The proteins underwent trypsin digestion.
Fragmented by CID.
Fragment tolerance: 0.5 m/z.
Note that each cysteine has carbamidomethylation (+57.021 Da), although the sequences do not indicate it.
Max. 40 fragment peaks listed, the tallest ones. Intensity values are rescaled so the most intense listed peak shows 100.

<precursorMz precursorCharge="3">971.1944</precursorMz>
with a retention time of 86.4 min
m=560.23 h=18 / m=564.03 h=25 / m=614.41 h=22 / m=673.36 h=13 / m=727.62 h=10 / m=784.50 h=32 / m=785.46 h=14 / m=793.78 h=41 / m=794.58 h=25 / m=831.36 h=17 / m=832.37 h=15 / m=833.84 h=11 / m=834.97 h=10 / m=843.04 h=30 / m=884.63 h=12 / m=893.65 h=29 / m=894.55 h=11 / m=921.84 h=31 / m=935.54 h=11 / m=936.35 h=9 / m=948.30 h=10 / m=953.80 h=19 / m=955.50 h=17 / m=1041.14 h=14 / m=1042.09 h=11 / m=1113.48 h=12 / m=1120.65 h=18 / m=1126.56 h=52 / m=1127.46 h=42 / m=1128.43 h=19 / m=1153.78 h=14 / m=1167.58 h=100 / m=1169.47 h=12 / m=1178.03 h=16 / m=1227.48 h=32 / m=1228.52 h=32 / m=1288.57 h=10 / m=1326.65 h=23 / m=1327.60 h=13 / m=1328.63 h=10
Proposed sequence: FLEGIIGTPQITDSIVTPENVEILGQK (90%)
Formula: C131H215N31O43
Bond coverage: 8 of 26
Precursor neutral mass: 2910.561 Da
Stretches of unproven order: F1-I5, G7-T8, P9-I15, P18-V21, I23-K27
What each peak is:
* 1126.56 = y10+
* 564.03 = y10++
* 1227.48 = y11+
* 614.41 = y11++
* 1326.65 = y12+
* 1041.14 = y19++
* 560.23 = b5+
* 673.36 = b6+
* 831.36 = b8+
* 793.78 = b15++
* 843.04 = b16++
* 893.65 = b17++
* 1113.48 = b21++
* 1178.03 = b22++
* 1167.58 = y22-H2O++
* 784.50 = b15-H2O++
* 884.63 = b17-H2O++
* 1127.46 = y10+ M+1
* 1327.60 = y12+ M+1